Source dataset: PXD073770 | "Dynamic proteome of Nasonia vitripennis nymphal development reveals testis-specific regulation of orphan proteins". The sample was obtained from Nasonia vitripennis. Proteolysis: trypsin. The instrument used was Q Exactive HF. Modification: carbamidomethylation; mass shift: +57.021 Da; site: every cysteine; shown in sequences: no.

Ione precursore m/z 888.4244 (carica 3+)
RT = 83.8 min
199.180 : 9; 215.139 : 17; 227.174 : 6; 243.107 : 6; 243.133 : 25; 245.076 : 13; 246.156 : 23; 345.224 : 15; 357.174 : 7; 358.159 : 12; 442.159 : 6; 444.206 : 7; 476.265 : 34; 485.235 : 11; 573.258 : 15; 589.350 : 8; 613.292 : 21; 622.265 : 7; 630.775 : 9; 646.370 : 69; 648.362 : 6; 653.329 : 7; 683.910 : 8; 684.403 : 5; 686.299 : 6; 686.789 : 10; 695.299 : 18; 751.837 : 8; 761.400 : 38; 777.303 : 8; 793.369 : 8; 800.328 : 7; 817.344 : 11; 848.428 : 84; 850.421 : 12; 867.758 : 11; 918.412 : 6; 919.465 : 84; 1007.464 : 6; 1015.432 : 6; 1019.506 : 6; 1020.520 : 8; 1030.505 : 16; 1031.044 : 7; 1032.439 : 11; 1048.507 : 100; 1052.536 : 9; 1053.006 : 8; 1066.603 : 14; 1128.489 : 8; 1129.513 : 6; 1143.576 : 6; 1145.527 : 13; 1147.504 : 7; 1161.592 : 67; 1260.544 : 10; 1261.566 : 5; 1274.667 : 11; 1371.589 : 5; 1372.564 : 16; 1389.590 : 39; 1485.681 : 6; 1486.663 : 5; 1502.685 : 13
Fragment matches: int. II-CO 199.180 | a2 215.139 | int. II 227.174 | int. NQ 243.107 | b2 243.133 | int. DE 245.076 | y2 246.156 | y3 345.224 | b3 357.174 | int. LDE 358.159 | int. TNLD 444.206 | y4 476.265 | b4 485.235 | y5 589.350 | b5 613.292 | y6 646.370 | y7 761.400 | b7-NH3 800.328 | b7 817.344 | y8 848.428 | y9 919.465 | y10-H2O 1030.505 | b9 1032.439 | y10 1048.507 | b10-NH3 1128.489 | y11-H2O 1143.576 | b10 1145.527 | y11 1161.592 | b11 1260.544 | y12 1274.667 | b12-H2O 1371.589 | b12-NH3 1372.564 | b12 1389.590 | b13 1502.685
Matches:
* IENQQGM(ox)TNLDEIIEASDGIMVAR (prob. 99%)
Precursor mass error: -2.4 ppm
Share of listed intensity explained: 77%
Bond coverage: 19 of 23
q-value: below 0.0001
Measured neutral mass: 2662.251 Da
Order not shown by the fragments: I1-E2, G6-M7, T8-N9, A23-R24